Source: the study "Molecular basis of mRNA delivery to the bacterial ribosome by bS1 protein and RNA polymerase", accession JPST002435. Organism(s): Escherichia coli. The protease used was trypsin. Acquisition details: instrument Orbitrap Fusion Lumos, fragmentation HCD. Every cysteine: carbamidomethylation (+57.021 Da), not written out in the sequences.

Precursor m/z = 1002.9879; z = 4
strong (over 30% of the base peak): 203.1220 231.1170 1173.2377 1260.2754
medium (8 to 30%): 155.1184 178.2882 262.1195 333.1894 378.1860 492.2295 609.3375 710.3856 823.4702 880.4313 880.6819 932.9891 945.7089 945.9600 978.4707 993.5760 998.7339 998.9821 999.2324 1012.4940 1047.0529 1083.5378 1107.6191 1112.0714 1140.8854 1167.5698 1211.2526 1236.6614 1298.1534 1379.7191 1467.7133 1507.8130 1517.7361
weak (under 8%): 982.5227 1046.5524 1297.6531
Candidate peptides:
1. VMFNPGDTITSHDGWQMQVEEVKE(me)ENGLLTYIGTR: 80%
2. VMFNPGDTITSHDGWQMQVEEVKEE(me)NGLLTYIGTR: 5%
The site of the modification is ambiguous.
Source protein: RNA polymerase-associated protein RapA (rapA, P60241) | Residues: 53-87 | Organism: Escherichia coli | Measured neutral mass: 4007.922 Da
Peak annotations for the first candidate:
a(2)	203.12
b(2)	231.12
internal FN	262.12
y(3)	333.19
b(3)	378.19
b(4)	492.23
y(5)	609.34
y(6)	710.39
y(7)	823.47
y(16)²⁺	932.99
y(25)³⁺	978.47
y(17)²⁺	982.52
y(9)	993.58
p-NH3⁴⁺	998.73
p-NH3⁴⁺+i	998.98
p-NH3⁴⁺+2i	999.23
y(18)²⁺	1046.55
y(18)²⁺+i	1047.05
y(28)³⁺	1083.54
y(10)	1107.62
y(19)²⁺	1112.07
y(30)³⁺	1140.89
y(31)³⁺	1173.24
y(32)³⁺	1211.25
y(11)	1236.66
y(33)³⁺	1260.28
y(22)²⁺	1297.65
y(22)²⁺+i	1298.15
y(12)	1379.72
y(13)	1507.81
y(26)²⁺	1517.74